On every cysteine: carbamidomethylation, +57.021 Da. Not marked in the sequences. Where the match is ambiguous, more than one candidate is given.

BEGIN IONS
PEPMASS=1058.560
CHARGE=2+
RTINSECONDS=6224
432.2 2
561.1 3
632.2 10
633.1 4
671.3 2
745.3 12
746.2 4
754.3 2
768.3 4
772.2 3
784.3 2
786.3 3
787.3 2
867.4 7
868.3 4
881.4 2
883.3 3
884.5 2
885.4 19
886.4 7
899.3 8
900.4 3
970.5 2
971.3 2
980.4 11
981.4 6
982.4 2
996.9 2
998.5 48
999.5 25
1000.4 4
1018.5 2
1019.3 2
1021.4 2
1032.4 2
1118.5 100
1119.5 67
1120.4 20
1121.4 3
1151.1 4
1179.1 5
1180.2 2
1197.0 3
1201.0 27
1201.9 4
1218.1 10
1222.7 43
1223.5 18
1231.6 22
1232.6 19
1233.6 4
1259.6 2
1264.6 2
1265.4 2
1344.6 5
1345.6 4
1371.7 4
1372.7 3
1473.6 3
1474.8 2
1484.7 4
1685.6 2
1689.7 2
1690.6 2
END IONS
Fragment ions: [(561.1, "y4"), (632.2, "y5"), (745.3, "y6"), (1021.4, "y8"), (1118.5, "y9"), (1231.6, "y10"), (1344.6, "y11"), (1473.6, "y12"), (772.2, "b7"), (885.4, "b8"), (998.5, "b9"), (1371.7, "b12"), (1484.7, "b13"), (754.3, "b7-H2O"), (867.4, "b8-H2O"), (980.4, "b9-H2O"), (970.5, "a9"), (633.1, "y5+i"), (746.2, "y6+i"), (886.4, "b8+i"), (999.5, "b9+i"), (1119.5, "y9+i"), (1232.6, "y10+i"), (1345.6, "y11+i"), (1372.7, "b12+i"), (1474.8, "y12+i")]
Candidates, best first:
#1 VDVLSEELLPYIIAEQER (prob. 0.99)
Elemental formula: C95H154N22O32
Explained intensity: 65%
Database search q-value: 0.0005
Precursor neutral mass: 2115.105 Da
Residues the ladder does not order: V1-E6, Y11-I12, E15-R18

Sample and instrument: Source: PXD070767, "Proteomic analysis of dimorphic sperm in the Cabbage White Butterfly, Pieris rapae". Source organism: Pieris rapae rapae. Recorded for this sample: health: wild-caught adult male. Cleavage enzyme: trypsin. Peptides were fragmented with CID and the spectra were recorded on Orbitrap Fusion Lumos. Expect fragment mass errors of up to 0.5 m/z.